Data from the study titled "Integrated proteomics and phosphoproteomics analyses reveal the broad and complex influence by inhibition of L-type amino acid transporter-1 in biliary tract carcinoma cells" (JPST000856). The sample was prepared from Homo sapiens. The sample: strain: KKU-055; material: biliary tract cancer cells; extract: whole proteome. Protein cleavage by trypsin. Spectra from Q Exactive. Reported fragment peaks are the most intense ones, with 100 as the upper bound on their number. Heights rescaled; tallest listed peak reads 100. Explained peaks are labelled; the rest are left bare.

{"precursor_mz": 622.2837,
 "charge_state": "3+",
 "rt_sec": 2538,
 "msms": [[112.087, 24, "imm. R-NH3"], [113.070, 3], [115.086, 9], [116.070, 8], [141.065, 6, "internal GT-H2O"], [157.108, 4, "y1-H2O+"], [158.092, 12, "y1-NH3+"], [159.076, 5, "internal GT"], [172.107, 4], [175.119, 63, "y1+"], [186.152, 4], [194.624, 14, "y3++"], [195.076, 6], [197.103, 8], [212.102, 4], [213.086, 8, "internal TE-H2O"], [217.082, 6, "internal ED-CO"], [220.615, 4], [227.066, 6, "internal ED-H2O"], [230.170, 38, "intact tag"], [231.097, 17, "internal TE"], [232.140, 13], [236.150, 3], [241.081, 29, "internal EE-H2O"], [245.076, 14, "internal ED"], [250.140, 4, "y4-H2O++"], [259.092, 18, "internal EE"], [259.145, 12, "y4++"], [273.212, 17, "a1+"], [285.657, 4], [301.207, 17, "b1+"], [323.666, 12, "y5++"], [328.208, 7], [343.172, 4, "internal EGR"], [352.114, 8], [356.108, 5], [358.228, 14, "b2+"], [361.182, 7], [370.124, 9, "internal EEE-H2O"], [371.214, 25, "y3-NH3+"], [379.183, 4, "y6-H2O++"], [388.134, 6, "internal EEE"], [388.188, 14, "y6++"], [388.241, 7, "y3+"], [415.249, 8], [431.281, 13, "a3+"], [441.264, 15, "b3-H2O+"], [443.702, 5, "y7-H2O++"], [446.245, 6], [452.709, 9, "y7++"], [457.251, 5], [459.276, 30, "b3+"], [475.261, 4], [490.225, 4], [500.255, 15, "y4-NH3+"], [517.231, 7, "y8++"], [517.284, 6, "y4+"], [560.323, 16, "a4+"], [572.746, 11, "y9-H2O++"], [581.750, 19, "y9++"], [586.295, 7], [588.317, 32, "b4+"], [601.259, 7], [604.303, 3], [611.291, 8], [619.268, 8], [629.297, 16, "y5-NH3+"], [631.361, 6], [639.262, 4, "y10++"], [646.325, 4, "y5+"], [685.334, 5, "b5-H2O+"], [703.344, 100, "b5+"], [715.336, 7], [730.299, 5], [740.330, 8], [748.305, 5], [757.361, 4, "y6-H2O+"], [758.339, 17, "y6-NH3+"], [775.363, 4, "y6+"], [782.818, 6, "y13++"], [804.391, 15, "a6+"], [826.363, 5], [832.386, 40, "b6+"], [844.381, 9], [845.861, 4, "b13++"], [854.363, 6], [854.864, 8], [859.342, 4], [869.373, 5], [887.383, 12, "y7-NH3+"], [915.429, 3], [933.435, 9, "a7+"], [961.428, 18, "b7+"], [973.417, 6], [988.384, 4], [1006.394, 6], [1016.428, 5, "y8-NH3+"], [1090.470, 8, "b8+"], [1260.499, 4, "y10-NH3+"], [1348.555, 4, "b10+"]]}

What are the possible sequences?
[+229.1629]-AGTEDEEEEEEGRR
Confidence: secure
Runners-up: -

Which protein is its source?
Proteasome assembly chaperone 1 (PSMG1, O95456), residues 16 to 29.

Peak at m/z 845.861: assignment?
The peak at m/z 845.861 is b13++: the first 13 residues (AGTEDEEEEEEGR), charge 2+.